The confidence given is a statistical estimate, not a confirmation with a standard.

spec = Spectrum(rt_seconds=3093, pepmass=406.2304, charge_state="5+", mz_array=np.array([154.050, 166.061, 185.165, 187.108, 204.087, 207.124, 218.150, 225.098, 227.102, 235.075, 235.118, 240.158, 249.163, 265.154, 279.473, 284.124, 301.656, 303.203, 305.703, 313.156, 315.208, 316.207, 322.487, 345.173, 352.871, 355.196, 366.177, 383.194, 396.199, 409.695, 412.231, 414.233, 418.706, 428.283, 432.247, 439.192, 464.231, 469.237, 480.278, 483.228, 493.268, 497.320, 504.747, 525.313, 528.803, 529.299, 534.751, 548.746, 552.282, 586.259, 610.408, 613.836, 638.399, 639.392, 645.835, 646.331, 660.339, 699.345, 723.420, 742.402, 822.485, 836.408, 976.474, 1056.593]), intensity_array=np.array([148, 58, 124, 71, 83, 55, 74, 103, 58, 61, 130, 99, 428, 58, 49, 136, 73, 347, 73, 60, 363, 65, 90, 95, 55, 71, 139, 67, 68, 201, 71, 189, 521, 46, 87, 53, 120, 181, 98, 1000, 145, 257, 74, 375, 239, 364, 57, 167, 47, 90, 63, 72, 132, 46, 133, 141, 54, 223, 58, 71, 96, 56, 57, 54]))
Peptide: GTRPLLVSM[Oxidation]PHVGTHLPAK (high, 99%)
Modified residues: oxidation on M9 | Molecular formula: C90H151N27O24S | Precursor mass error: +0.5 ppm | Matched intensity: 24% | Observed mass: 2026.116 Da
Peak assignments:
ion	m/z
b5	525.313
y3	315.208
a5	497.320
y10^2+	528.803
y12^2+	645.835
b6	638.399
y9^2+	480.278
y8	822.485
y2	218.150
y12-CH4SO^2+	613.836
b4	412.231
a6	610.408
y7	723.420
y10^3+	352.871
y10	1056.593
y4	428.283

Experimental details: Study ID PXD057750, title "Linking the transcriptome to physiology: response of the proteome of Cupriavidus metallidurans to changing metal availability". The sample analysed here came from Cupriavidus metallidurans CH34. Cupriavidus metallidurans CH34 and its plasmid-free derivative AE104 were challenged with a toxic metal mix or starved of metals with EDTA and compared with untreated controls. Label-free bottom-up proteomics measured the proteome changes after 3 hours (1.5 cell duplications), in soluble and membrane fractions. Experimental condition: medium: Tris-buffered mineral salt medium with sodium gluconate. The protein sample was treated with trypsin for digestion. Precursors were fragmented using HCD; instrument: Orbitrap Exploris 480.